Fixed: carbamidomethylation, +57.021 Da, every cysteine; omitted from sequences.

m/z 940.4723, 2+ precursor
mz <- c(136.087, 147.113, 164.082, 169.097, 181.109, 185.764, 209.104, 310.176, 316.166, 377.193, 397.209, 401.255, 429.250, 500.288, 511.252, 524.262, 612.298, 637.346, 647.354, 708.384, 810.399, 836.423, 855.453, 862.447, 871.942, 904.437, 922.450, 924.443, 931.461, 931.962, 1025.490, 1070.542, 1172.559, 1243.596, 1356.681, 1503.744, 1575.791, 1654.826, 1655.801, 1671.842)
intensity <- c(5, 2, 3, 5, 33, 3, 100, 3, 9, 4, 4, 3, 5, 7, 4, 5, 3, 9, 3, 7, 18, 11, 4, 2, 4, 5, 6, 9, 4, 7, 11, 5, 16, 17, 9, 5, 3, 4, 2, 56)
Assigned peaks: 147.113 y1, 310.176 y2, 397.209 y3, 511.252 y4, 612.298 y5, 810.399 y7, 924.443 y8, 1025.490 y9, 1172.559 y10, 1243.596 y11, 1356.681 y12, 1503.744 y13, 1671.842 y15, 836.423 y15^2+, 871.942 y16^2+, 209.104 b2, 377.193 b4, 524.262 b5, 637.346 b6, 708.384 b7, 855.453 b8, 1070.542 b10, 1654.826 y15-NH3, 181.109 a2, 931.461 precursor-H2O^2+, 931.962 precursor-NH3^2+, 169.097 internal-AP, 316.166 internal-PAF, 429.250 internal-PAFL, 500.288 internal-PAFLA, 647.354 internal-PAFLAF
Best hit: HAPAFLAFTNPTTNSYK (0.99)
Mods: none | Mass error: +1.9 ppm | Intensity explained: 92% | Bond coverage: 14 of 16 | Measured neutral mass: 1878.930 Da

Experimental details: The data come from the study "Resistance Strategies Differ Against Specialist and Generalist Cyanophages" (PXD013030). Peptides were generated by digestion with trypsin. Spectra were acquired by HCD fragmentation; the instrument was Q Exactive.